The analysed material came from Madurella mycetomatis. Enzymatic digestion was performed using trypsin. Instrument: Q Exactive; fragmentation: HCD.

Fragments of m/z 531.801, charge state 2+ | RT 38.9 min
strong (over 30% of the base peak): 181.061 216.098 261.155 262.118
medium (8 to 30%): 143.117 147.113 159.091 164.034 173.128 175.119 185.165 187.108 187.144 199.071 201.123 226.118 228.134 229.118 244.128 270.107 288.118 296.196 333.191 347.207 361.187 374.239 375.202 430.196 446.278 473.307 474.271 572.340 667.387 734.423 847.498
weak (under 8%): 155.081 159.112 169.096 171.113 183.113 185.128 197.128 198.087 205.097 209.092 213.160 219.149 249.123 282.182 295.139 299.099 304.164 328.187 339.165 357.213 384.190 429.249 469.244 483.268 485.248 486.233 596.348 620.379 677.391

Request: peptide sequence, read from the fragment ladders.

Precursor at m/z 531.801 and 2+, hence neutral mass 1061.587 Da.

y ladder, read from the C-terminal end, beginning with water plus a proton (19.018):
y1 147.113: +128.095 = K
y2 261.155: +114.042 = N
y3 374.239: +113.084 = L/I
y4 473.307: +99.068 = V
y5 620.379: +147.072 = F
y6 677.391: +57.012 = G
y7 734.423: +57.032 = G
y8 847.498: +113.075 = L/I
Step from the last y ion to MH+: 215.10 = a gap, perhaps N + T, or Q + S

Putting the steps together: [gap 215.10]LGGFVLNK. This is not a full sequence. Any L could be I.

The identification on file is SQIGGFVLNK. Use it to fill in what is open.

215.10 Da is SQ, whose residues add up to 215.091.
The peptide's calculated mass is 1061.587 Da.

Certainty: 99%
Assigned peaks:
- y_1, 147.113
- b_2-H2O, 198.087
- b_2-NH3, 199.071
- b_2, 216.098
- int IGG, 228.134
- y_2-NH3, 244.128
- y_2, 261.155
- int GGF, 262.118
- int GFV, 304.164
- y_3-NH3, 357.213
- int GGFV, 361.187
- y_3, 374.239
- int IGGF, 375.202
- y_4, 473.307
- int FVLN, 474.271
- y_5, 620.379
- y_6, 677.391
- y_7, 734.423
- y_8, 847.498